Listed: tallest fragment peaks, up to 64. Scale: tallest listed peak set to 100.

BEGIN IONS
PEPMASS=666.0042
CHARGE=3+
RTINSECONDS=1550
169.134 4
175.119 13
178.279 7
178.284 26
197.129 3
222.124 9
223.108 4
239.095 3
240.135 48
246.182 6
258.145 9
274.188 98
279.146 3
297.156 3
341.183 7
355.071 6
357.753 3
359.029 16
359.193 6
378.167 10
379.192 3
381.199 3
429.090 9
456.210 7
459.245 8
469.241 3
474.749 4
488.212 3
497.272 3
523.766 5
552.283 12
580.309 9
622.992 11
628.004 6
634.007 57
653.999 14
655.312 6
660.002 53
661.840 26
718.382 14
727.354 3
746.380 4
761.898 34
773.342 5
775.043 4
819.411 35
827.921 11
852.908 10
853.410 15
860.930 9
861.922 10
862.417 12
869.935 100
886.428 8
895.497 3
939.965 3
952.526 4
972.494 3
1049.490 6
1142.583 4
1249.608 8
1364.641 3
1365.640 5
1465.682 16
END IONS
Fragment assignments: 869.94 (y(15)^2+); 274.19 (y(2)); 660.00 (parent-H2O^3+); 240.14 (b(2)-H2O); 819.41 (y(14)^2+); 761.90 (y(13)^2+); 853.41 (b(15)-H2O^2+ isotope); 718.38 (y(12)^2+); 175.12 (y(1)); 862.42 (b(15)^2+ isotope); 622.99 (y(16)^3+); 861.92 (b(15)^2+); 852.91 (b(15)-H2O^2+); 860.93 (y(15)-H2O^2+); 580.31 (y(10)^2+); 258.15 (b(2)); 459.25 (y(8)^2+); 341.18 (b(3)-H2O); 456.21 (b(4)-H2O); 359.19 (b(3)); 523.77 (y(9)^2+); 1142.58 (y(10)-NH3); 381.20 (y(6)^2+); 488.21 (int(SERD))
Plausible peptides:
1. EKTDSLYIEGVSERDVR	very strong, 99%
Mods: none
Formula: C84H138N24O32

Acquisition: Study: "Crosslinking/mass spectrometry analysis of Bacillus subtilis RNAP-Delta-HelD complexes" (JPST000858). Sulfo-SDA photo-crosslinking, SDS-PAGE band excision, in-gel digestion, StageTip desalting; 10% injected directly, 90% SEC-fractionated (Superdex Peptide); C18 nanoLC, Orbitrap Fusion Lumos DDA, HCD, charge 3-7+. Sample conditions: organism: Bacillus subtilis; material: purified RNA polymerase complex; genotype: RNAP from helD and rpoE (delta) deletion strain; treatment: HelD added; extract: SEC-enriched crosslinked peptides; fraction: SEC fraction 8. Digestion: trypsin. Instrument for these spectra: Orbitrap Fusion Lumos.